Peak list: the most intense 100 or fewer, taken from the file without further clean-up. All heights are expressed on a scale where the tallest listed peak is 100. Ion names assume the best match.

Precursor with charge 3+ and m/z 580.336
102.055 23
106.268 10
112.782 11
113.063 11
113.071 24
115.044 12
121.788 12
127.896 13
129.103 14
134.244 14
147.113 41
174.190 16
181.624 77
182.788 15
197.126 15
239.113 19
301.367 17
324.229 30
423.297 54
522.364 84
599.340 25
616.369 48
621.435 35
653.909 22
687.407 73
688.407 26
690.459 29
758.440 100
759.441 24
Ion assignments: 102.055 imm. E, 129.103 y1-H2O, 147.113 y1, 197.126 b2, 324.229 internal-PIL, 423.297 b4, 522.364 b5, 599.340 y5-NH3, 616.369 y5, 621.435 b6, 687.407 y6, 688.407 y6 M+1, 690.459 b7-H2O, 758.440 y7, 759.441 y7 M+1
Proposed sequence: VPILVVSSGEAAQEVLK
Confidence: 99%
Alternative assignments: none
Mods: none | Formula: C78H135N19O25 | Calculated mass: 1737.9877 Da | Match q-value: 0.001 | Neutral mass: 1737.986 Da | Residues whose order the peaks leave open: V1-P2, S7-E10, Q13-L16

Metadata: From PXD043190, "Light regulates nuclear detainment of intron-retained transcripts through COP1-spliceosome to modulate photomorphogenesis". Sample from Arabidopsis thaliana. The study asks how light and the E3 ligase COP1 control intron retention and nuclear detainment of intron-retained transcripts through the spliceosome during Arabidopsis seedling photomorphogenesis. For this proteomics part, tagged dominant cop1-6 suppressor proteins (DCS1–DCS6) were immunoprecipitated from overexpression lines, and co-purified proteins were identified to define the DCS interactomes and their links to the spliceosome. Recorded for this sample: genotype: DCS3 overexpression (HA tag); treatment: immunoprecipitation bait DCS3 (HA tag). The digest was prepared with trypsin. Run on Orbitrap Fusion, fragmented with HCD.